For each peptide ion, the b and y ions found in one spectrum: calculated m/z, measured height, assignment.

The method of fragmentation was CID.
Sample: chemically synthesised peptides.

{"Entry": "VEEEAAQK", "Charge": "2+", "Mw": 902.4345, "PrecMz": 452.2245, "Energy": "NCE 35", "ms2": {"147.113": [3.0, "y1"], "229.118": [41.0, "b2"], "275.171": [3.0, "y2"], "338.169": [3.0, "y6^2"], "346.208": [6.0, "y3"], "358.161": [7.0, "b3"], "402.690": [4.0, "y7^2"], "417.246": [8.0, "y4"], "487.203": [2.0, "b4"], "546.288": [11.0, "y5"], "558.241": [4.0, "b5"], "629.278": [4.0, "b6"], "675.331": [100.0, "y6"], "757.336": [6.0, "b7"], "804.373": [14.0, "y7"]}}

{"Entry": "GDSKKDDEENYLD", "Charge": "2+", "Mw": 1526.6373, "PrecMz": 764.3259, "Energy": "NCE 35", "ms2": {"247.129": [2.0, "y2"], "410.192": [3.0, "y3"], "502.712": [4.0, "b9^2"], "516.278": [2.0, "b5"], "524.235": [3.0, "y4"], "559.733": [4.0, "b10^2"], "631.305": [13.0, "b6"], "634.786": [5.0, "y10^2"], "641.265": [38.0, "b11^2"], "653.278": [3.0, "y5"], "678.302": [91.0, "y11^2"], "697.807": [100.0, "b12^2"], "735.815": [3.0, "y12^2"], "746.332": [38.0, "b7"], "782.320": [3.0, "y6"], "875.374": [13.0, "b8"], "897.347": [2.0, "y7"], "1004.417": [24.0, "b9"], "1012.374": [2.0, "y8"], "1118.460": [20.0, "b10"], "1140.469": [6.0, "y9"], "1281.523": [6.0, "b11"]}}

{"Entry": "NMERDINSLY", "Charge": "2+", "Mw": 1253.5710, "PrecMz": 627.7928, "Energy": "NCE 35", "ms2": {"182.081": [3.0, "y1"], "246.091": [3.0, "b2"], "295.165": [8.0, "y2"], "375.133": [2.0, "b3"], "382.197": [4.0, "y3"], "437.198": [3.0, "b7^2"], "480.714": [23.0, "b8^2"], "496.240": [5.0, "y4"], "505.251": [5.0, "y8^2"], "531.234": [5.0, "b4"], "537.256": [100.0, "b9^2"], "609.324": [3.0, "y5"], "646.261": [2.0, "b5"], "724.351": [1.0, "y6"], "759.345": [18.0, "b6"], "873.388": [16.0, "b7"], "880.452": [3.0, "y7"], "960.420": [24.0, "b8"], "1009.495": [7.0, "y8"], "1073.504": [19.0, "b9"]}}

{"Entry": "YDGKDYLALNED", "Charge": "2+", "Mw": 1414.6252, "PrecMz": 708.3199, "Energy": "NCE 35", "ms2": {"263.087": [7.0, "y2"], "279.098": [5.0, "b2"], "377.130": [37.0, "y3"], "428.198": [11.0, "b7^2"], "463.716": [2.0, "b8^2"], "464.214": [4.0, "b4"], "490.214": [28.0, "y4"], "520.258": [4.0, "b9^2"], "540.764": [2.0, "y9^2"], "561.251": [43.0, "y5"], "569.275": [3.0, "y10^2"], "577.280": [15.0, "b10^2"], "579.241": [9.0, "b5"], "626.788": [3.0, "y11^2"], "641.801": [82.0, "b11^2"], "674.336": [15.0, "y6"], "742.304": [15.0, "b6"], "837.399": [12.0, "y7"], "855.388": [70.0, "b7"], "926.425": [64.0, "b8"], "952.426": [3.0, "y8"], "1039.510": [100.0, "b9"], "1080.521": [2.0, "y9"], "1137.542": [10.0, "y10"], "1153.552": [27.0, "b10"], "1252.569": [3.0, "y11"]}}

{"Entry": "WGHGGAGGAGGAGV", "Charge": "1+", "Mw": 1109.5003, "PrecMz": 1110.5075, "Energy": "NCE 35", "ms2": {"545.268": [4.0, "y8"], "566.247": [8.0, "b6"], "616.305": [4.0, "y9"], "623.268": [7.0, "b7"], "673.326": [12.0, "y10"], "680.290": [7.0, "b8"], "730.348": [25.0, "y11"], "751.327": [31.0, "b9"], "808.349": [10.0, "b10"], "865.370": [13.0, "b11"], "867.407": [100.0, "y12"], "924.428": [6.0, "y13"], "936.407": [47.0, "b12"], "993.429": [23.0, "b13"]}}

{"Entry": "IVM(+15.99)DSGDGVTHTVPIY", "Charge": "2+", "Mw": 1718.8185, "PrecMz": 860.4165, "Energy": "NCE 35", "ms2": {"392.218": [36.0, "y3"], "615.277": [1.0, "b12^2"], "664.811": [4.0, "b13^2"], "713.338": [9.0, "b14^2"], "729.393": [2.0, "y6"], "734.303": [2.0, "b7"], "754.340": [2.0, "y14^2"], "769.880": [23.0, "b15^2"], "830.441": [4.0, "y7"], "890.392": [2.0, "b9"], "986.531": [3.0, "y9"], "1158.579": [2.0, "y11"], "1229.547": [2.0, "b12"], "1245.611": [1.0, "y12"], "1328.615": [100.0, "b13"], "1360.638": [1.0, "y13"]}}

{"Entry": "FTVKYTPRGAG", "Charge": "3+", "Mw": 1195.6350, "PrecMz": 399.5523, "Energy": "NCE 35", "ms2": {"229.130": [16.0, "y5^2"], "249.123": [27.0, "b2"], "279.653": [7.0, "y6^2"], "320.179": [4.0, "b5^2"], "348.192": [58.0, "b3"], "360.199": [4.0, "y4"], "361.185": [3.0, "y7^2"], "370.703": [50.0, "b6^2"], "425.233": [11.0, "y8^2"], "457.252": [90.0, "y5"], "474.767": [100.0, "y9^2"], "497.279": [8.0, "b8^2"], "525.291": [66.0, "y10^2"], "525.790": [49.0, "b9^2"], "558.299": [18.0, "y6"], "561.309": [16.0, "b10^2"], "639.350": [4.0, "b5"], "721.363": [13.0, "y7"], "740.398": [4.0, "b6"]}}

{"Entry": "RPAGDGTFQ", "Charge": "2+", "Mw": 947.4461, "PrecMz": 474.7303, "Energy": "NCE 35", "ms2": {"147.076": [26.0, "y1"], "254.161": [9.0, "b2"], "277.638": [6.0, "b6^2"], "294.145": [28.0, "y2"], "325.198": [4.0, "b3"], "328.162": [1.0, "b7^2"], "382.220": [2.0, "b4"], "395.193": [2.0, "y3"], "401.696": [16.0, "b8^2"], "452.214": [16.0, "y4"], "497.247": [7.0, "b5"], "554.268": [3.0, "b6"], "567.241": [1.0, "y5"], "624.262": [5.0, "y6"], "655.316": [39.0, "b7"], "695.299": [6.0, "y7"], "802.384": [100.0, "b8"]}}